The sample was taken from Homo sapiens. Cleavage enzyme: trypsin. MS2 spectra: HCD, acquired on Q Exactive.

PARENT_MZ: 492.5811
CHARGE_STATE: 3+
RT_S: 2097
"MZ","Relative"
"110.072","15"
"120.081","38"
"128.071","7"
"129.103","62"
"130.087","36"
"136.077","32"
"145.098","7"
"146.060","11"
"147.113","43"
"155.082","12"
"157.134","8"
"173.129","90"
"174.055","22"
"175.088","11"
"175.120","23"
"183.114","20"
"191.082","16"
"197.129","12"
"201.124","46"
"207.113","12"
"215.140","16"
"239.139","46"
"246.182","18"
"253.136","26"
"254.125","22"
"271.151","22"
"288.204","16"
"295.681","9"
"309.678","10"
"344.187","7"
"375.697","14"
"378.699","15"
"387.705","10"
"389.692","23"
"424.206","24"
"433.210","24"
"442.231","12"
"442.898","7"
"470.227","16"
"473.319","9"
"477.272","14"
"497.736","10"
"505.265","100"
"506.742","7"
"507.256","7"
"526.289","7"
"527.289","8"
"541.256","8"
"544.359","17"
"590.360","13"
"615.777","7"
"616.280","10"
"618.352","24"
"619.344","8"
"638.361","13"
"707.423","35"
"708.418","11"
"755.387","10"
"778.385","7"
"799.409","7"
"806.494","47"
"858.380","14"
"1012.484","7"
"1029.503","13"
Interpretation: NRPHIC(+57.02)SFW(+31.99)VK
Match confidence: fairly confident, 90%
Elemental formula: C66H98N20O17S
Error: +5.1 ppm
Intensity explained: 44%
Bonds covered: 8 of 10
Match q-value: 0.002
Protein match: Pre-mRNA-splicing factor RBM22 (RBM22, Q9NW64)
Residues: 160-170
Protein's organism: Homo sapiens
Assignments:
imm(H): 110.07
imm(F): 120.08
y1-H2O: 129.10
y1-NH3: 130.09
y1: 147.11
y2: 246.18
b4++: 253.14
b2-NH3: 254.13
b2: 271.15
b5++: 309.68
b6++: 389.69
b7-H2O++: 424.21
b7++: 433.21
a4: 477.27
b8-H2O++: 497.74
b4: 505.27
b8++: 506.74
b9++: 615.78
b9++ isotope: 616.28
b5: 618.35
b6: 778.39
y6: 858.38
b8: 1012.48